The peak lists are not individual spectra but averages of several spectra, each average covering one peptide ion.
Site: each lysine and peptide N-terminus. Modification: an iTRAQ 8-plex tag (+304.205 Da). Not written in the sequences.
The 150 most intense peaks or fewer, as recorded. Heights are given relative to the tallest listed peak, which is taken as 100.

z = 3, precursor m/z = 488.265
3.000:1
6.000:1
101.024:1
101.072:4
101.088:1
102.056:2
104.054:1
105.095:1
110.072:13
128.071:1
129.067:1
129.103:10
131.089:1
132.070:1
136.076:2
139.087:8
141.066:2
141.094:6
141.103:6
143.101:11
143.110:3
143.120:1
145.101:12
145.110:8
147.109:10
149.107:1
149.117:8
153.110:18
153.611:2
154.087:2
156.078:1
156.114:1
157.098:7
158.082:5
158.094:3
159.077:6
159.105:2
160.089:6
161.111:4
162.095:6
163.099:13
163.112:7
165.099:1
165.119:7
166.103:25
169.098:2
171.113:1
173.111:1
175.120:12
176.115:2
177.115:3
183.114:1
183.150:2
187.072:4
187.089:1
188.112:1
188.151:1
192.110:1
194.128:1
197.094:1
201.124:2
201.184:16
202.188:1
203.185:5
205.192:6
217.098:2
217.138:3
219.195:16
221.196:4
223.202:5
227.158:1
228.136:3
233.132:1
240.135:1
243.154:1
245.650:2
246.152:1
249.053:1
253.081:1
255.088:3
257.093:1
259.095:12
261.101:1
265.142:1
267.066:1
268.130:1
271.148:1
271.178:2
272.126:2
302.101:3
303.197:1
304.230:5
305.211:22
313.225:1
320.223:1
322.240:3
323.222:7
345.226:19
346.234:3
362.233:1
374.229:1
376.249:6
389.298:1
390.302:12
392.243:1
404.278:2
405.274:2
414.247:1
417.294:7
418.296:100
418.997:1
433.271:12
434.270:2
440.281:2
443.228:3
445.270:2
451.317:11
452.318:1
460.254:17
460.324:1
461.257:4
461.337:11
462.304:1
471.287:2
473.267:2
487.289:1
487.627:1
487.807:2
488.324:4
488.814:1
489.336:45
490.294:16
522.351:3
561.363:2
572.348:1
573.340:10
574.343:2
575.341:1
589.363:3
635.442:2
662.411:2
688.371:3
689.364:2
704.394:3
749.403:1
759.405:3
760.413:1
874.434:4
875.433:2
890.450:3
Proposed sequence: QGVDADIN[Deamidated]GLR
Match probability: 99%
Modified residues: deamidation on N8
Elemental formula: C54[13C]7H103N18[15N]O22
Theoretical neutral mass: 1461.7730 Da
Explained intensity: 22%
Bonds covered: 9 of 10
Peak labels: immonium Q = 101.072, y(1)-NH3+ = 158.094, y(1)+ = 175.120, y(2)-NH3+ = 271.178, intact tag = 305.211, y(3)+ = 345.226, y(3)+ M+1 = 346.234, a(1)+ = 405.274, b(1)+ = 433.271, b(1)+ M+1 = 434.270, y(4)-NH3+ = 443.228, y(4)+ = 460.254, y(4)+ M+1 = 461.257, a(2)+ = 462.304, b(2)-NH3+ = 473.267, b(2)+ = 490.294, a(3)+ = 561.363, y(5)+ = 573.340, y(5)+ M+1 = 574.343, y(5)+ M+2 = 575.341, b(3)+ = 589.363, y(6)+ = 688.371, y(6)+ M+1 = 689.364, b(4)+ = 704.394, y(7)+ = 759.405, y(7)+ M+1 = 760.413, y(8)+ = 874.434, y(8)+ M+1 = 875.433, b(6)+ = 890.450

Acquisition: The sample was sourced from Escherichia coli. Fragmentation used: HCD.